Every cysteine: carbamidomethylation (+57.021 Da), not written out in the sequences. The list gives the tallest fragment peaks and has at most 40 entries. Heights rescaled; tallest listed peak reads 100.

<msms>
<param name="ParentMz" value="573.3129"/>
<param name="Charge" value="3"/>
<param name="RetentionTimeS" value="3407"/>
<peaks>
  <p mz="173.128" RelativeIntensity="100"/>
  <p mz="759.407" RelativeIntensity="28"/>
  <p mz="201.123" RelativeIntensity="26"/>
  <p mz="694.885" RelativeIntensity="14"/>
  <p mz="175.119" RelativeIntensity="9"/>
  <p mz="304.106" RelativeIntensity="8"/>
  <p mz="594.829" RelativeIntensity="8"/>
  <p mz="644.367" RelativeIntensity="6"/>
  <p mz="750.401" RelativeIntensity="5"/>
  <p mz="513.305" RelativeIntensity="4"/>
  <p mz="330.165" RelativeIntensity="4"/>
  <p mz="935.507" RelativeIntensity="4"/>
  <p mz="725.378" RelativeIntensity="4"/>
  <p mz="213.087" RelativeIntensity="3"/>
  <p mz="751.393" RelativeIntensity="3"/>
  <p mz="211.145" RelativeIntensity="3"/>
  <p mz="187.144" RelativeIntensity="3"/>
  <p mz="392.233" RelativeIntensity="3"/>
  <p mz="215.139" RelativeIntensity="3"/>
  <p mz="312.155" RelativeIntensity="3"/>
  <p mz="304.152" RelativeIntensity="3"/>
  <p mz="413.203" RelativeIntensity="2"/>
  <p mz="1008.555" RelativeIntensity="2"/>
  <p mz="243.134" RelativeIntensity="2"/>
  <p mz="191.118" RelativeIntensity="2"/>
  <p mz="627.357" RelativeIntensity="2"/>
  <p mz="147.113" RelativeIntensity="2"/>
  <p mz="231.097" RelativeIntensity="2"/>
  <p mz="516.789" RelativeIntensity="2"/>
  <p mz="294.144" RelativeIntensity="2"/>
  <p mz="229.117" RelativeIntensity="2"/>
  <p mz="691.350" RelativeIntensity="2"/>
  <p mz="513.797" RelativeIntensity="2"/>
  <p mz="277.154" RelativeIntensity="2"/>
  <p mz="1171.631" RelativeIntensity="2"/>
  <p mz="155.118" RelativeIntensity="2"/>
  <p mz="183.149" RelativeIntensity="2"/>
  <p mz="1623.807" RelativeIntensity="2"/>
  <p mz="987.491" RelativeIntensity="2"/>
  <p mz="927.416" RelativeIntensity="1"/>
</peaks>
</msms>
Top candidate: SLETVYLERNPLQR
Match confidence: almost certain
Precursor mass error: +0.6 ppm | Share of listed intensity explained: 83% | Cleavages seen: 7 of 13 | From protein: Protein phosphatase 1 regulatory subunit 7 (PPP1R7, Q3T0W4) | Protein positions: 322-335 | Species: Bos taurus | Neutral mass: 1716.917 Da
Peak annotations: 173.13: a2 | 175.12: y1 | 183.15: int. PL-CO | 201.12: b2 | 211.15: int. PL | 213.09: int. ET-H2O | 215.14: int. LE-CO | 231.10: int. ET | 243.13: int. LE | 277.15: int. YL | 312.16: b3-H2O | 330.17: b3 | 392.23: y6++ | 413.20: b4-H2O | 594.83: y9++ | 627.36: y5 | 644.37: y10++ | 694.89: y11++ | 750.40: y12-H2O++ | 759.41: y12++ | 1008.56: y8-NH3 | 1171.63: y9-NH3

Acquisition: Organism: Bos taurus. The sample: material: anterior pituitary; time: 21 weeks of age. The peptides come from proteins digested with trypsin. For these measurements the instrument was Q Exactive HF and fragmentation was done by HCD.